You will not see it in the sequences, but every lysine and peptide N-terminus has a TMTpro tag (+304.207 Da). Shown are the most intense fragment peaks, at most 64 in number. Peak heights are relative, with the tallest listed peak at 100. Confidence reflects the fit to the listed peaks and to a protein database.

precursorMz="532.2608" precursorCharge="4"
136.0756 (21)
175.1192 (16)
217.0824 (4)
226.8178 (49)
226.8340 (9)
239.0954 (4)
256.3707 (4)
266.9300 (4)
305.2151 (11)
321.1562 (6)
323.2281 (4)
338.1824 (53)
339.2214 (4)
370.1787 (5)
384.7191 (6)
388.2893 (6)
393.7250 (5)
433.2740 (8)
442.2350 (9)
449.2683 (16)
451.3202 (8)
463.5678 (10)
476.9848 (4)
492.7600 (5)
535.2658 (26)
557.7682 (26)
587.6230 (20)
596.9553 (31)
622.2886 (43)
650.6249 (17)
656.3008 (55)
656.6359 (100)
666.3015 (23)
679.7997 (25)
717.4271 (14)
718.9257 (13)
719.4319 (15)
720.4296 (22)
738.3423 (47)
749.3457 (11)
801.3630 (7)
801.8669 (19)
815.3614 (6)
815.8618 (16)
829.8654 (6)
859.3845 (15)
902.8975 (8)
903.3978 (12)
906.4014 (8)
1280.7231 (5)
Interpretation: SGYRDEGYRPSSEYR
Est. probability: 99%
Modified residues: only the fixed ones; Elemental formula: C85[13C]7H137N25[15N]2O31; Theoretical neutral mass: 2125.0149 Da; Mass error: -0.4 ppm; Intensity explained: 44%; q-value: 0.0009; Protein: BON domain-containing protein (Bd2250, Q6MKX6); Protein positions: 44-58; Species: Bdellovibrio bacteriovorus; Residues the ladder does not order: S1-G2, Y3-R4, Y8-R9, P10-E13
Peaks accounted for:
  136.0756 immonium Y
  175.1192 y1
  217.0824 SE internal
  305.2151 whole tag
  321.1562 y2-NH3
  338.1824 y2
  384.7191 b4^2+
  442.2350 b5^2+
  449.2683 b2
  463.5678 b9^3+
  535.2658 b7^2+
  557.7682 y9^2+
  596.9553 b13^3+
  622.2886 y10^2+
  679.7997 y11^2+
  738.3423 y6
  749.3457 y12-NH3^2+
  859.3845 y14-NH3^2+

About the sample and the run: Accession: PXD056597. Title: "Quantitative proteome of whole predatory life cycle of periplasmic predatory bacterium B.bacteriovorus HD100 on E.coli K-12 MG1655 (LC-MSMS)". Derived from Bdellovibrio bacteriovorus HD100. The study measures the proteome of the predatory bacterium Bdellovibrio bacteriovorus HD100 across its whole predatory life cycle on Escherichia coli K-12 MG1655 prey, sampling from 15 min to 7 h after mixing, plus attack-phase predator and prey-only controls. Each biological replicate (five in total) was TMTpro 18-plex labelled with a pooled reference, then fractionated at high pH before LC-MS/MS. The sample: strain: HD100 and K-12 MG1655; material: cell pellet; genotype: wild type; medium: Ca/HEPES buffer. The digest was prepared with trypsin. The spectra were recorded on Orbitrap Fusion Lumos.